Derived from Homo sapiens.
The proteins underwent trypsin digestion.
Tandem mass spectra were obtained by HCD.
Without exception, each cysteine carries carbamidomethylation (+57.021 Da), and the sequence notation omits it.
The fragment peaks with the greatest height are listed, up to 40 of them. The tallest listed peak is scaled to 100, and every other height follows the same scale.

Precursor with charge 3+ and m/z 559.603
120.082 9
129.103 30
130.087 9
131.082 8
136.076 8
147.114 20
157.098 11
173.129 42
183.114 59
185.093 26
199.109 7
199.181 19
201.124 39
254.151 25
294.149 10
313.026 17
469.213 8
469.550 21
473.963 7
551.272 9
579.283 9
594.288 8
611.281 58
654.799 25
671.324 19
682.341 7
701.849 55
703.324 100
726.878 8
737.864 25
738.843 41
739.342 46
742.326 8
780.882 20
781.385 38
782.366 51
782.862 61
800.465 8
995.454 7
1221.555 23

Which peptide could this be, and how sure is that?
ISAPSPEEKEEWM[+15.9949]K, very strong, 99%

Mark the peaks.
y1 = 147.114 | y2 = 294.149 | y7 = 995.454 | y9 = 1221.555 | y9^2 = 611.281 | y10^2 = 654.799 | y11^2 = 703.324 | y12^2 = 738.843 | y13^2 = 782.366 | b2 = 201.124 | b7 = 682.341 | y1-18 = 129.103 | y1-17 = 130.087 | y9-64^2 = 579.283 | y11-64^2 = 671.324 | b2-18 = 183.114 | b3-18 = 254.151 | a2 = 173.129 | internal PS-28 = 157.098 | internal PS = 185.093 | internal PEEKEE = 742.326 | y12^2 M+1 = 739.342 | y13^2 M+1 = 782.862

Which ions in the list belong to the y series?
y1, y2, y7, y9, y10, y11, y12 and y13.

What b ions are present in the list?
b2 and b7.

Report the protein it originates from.
Cytohesin-3 (CYTH3, O43739), residues 361 to 374.